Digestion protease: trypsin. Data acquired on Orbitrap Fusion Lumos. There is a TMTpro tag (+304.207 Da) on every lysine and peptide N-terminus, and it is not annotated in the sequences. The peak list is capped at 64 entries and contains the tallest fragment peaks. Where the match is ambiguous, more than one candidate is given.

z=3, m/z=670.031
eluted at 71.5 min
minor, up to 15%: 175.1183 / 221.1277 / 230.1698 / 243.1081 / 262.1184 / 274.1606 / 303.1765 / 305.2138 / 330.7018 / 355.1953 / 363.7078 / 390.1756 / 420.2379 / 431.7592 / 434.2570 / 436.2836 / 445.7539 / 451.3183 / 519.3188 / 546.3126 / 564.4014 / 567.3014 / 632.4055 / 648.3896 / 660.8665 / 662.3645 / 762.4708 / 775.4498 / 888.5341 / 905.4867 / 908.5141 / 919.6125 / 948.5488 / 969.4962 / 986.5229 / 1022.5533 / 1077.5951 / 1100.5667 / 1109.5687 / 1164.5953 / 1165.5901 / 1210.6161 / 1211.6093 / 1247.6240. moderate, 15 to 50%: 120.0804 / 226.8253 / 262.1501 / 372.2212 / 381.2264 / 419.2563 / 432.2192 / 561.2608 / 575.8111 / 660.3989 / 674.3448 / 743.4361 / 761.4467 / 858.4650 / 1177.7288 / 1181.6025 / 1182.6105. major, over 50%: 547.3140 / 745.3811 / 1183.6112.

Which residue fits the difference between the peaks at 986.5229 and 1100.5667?
Taking the difference yields 114.0438, in agreement with asparagine (N), residue mass 114.0429.

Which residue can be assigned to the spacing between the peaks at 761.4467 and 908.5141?
A gap of 147.0674 fits phenylalanine (F), residue mass 147.0684.

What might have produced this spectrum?
* NQLTFNQIALEEAGR (very strong, 99%)

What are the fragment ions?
{"745.3811": "y7", "547.3140": "b2", "761.4467": "b4", "660.3989": "b3", "858.4650": "y8", "674.3448": "y6", "743.4361": "b4-H2O", "561.2608": "y5", "120.0804": "immonium F", "432.2192": "y4", "419.2563": "b1", "303.1765": "y3", "1100.5667": "y10", "986.5229": "y9", "175.1183": "y1", "908.5141": "b5", "1022.5533": "b6", "632.4055": "a3", "243.1081": "int NQ", "262.1184": "int FN", "1247.6240": "y11", "969.4962": "y9-NH3", "519.3188": "a2", "390.1756": "int FNQ", "305.2138": "whole tag"}

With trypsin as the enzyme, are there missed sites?
Missed cleavages: none.

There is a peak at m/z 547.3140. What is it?
That's b2 at m/z 547.3140, in other words the first 2 residues (NQ), charge 1+.

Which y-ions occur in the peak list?
y1, y3, y4, y5, y6, y7, y8, y9, y10 and y11.

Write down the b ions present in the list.
b1, b2, b3, b4, b5 and b6.